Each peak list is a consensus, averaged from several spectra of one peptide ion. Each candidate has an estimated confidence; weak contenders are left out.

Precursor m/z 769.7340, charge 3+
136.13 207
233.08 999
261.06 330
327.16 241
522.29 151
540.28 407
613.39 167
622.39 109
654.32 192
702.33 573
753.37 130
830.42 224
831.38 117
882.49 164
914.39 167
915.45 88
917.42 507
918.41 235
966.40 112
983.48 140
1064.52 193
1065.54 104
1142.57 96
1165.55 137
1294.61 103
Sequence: M(ox)IPTKPMVVETFSQYPPLGR (prob. 70%) / MIPTKPM(ox)VVETFSQYPPLGR (prob. 20%)
Peak labels under the best match:
y6: 702.33
y7: 830.42
y8: 917.42
y9: 1064.52
y10: 1165.55
y11: 1294.61
b2: 261.06
b8: 914.39
b10: 1142.57
b11(2+): 622.39
y3-H2O: 327.16
y5-NH3: 522.29
y17-H2O(2+): 966.40
b11-H2O(2+): 613.39
a2: 233.08
imm Y: 136.13
y7 13C: 831.38
b8 13C: 915.45
y8 13C: 918.41
y9 13C: 1065.54

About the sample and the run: The sample was obtained from Zea mays. These are HCD spectra. Fragment masses are of low resolution, good to about 0.5 m/z.